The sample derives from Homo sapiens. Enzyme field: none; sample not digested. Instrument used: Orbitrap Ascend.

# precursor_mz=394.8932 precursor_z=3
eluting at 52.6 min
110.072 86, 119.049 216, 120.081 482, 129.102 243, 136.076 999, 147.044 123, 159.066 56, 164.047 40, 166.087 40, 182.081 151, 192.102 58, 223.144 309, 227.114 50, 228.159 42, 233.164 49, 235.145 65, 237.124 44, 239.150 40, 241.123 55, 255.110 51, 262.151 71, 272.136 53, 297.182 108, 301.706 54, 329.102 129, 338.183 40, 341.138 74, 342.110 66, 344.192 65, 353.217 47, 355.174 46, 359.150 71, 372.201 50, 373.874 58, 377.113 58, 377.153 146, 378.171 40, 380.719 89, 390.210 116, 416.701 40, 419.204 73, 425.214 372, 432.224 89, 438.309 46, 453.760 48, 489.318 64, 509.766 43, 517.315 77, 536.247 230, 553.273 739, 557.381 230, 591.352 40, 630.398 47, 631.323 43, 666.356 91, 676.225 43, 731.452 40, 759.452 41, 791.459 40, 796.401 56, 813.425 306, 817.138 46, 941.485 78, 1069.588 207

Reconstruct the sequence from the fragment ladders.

Converting the precursor at m/z 394.8932 (3+) to neutral mass gives 1181.658 Da.

y ladder (C-terminus first), start = water + proton (19.018):
y1 182.081: +163.063 = Y
y2 338.183: +156.102 = R
y3 425.214: +87.031 = S
y4 553.273: +128.059 = Q
y5 666.356: +113.083 = L/I
y6 813.425: +147.069 = F
y7 941.485: +128.060 = Q
y8 1069.588: +128.103 = K
Whole peptide (MH+) minus the last y ion: 113.08 = L/I

b fragments, read from the N-terminus, starting with one proton (1.007):
b? 517.315: +516.308 = a gap, not read here
b? 630.398: +113.083 = L/I

The peptide IKQFLQSRY is the match, with a theoretical mass of 1181.656 Da. The steps do not tell L from I, so the letters chosen there are not shown by the ladders.

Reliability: confident
Ion assignments: {"120.081": "F immonium", "136.076": "Y immonium", "182.081": "y1", "338.183": "y2", "353.217": "b3-NH3", "372.201": "int QSR", "425.214": "y3", "489.318": "a4", "517.315": "b4", "536.247": "y4-NH3", "553.273": "y4", "630.398": "b5", "666.356": "y5", "796.401": "y6-NH3", "813.425": "y6", "941.485": "y7", "1069.588": "y8"}